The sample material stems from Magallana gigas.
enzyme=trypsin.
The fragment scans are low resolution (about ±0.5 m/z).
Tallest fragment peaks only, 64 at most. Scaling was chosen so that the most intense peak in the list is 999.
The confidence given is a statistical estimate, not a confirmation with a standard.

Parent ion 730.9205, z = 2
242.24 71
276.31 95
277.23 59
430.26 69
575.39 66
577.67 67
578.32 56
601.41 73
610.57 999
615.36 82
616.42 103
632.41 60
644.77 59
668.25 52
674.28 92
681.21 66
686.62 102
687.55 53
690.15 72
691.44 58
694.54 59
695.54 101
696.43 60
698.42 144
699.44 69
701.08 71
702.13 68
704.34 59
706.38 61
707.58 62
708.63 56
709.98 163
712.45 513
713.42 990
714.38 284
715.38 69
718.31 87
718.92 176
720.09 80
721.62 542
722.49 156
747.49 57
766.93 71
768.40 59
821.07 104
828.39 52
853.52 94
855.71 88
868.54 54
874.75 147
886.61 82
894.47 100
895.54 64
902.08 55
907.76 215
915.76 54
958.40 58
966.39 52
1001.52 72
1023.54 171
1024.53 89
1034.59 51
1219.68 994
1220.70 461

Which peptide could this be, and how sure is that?
IKPVGLYDDLTVK, very high

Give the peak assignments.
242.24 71 b2
276.31 95 ?
277.23 59 ?
430.26 69 ?
575.39 66 y5
577.67 67 ?
578.32 56 ?
601.41 73 ?
610.57 999 y11^2
615.36 82 ?
616.42 103 ?
632.41 60 ?
644.77 59 ?
668.25 52 ?
674.28 92 y12^2
681.21 66 ?
686.62 102 ?
687.55 53 ?
690.15 72 ?
691.44 58 ?
694.54 59 ?
695.54 101 ?
696.43 60 ?
698.42 144 ?
699.44 69 ?
701.08 71 ?
702.13 68 ?
704.34 59 ?
706.38 61 ?
707.58 62 ?
708.63 56 ?
709.98 163 ?
712.45 513 ?
713.42 990 ?
714.38 284 ?
715.38 69 ?
718.31 87 ?
718.92 176 ?
720.09 80 ?
721.62 542 p-H2O^2
722.49 156 ?
747.49 57 ?
766.93 71 ?
768.40 59 ?
821.07 104 ?
828.39 52 ?
853.52 94 y7
855.71 88 ?
868.54 54 b8-H2O
874.75 147 ?
886.61 82 b8
894.47 100 ?
895.54 64 ?
902.08 55 ?
907.76 215 ?
915.76 54 ?
958.40 58 ?
966.39 52 y8
1001.52 72 b9
1023.54 171 y9
1024.53 89 y9+i
1034.59 51 ?
1219.68 994 y11
1220.70 461 y11+i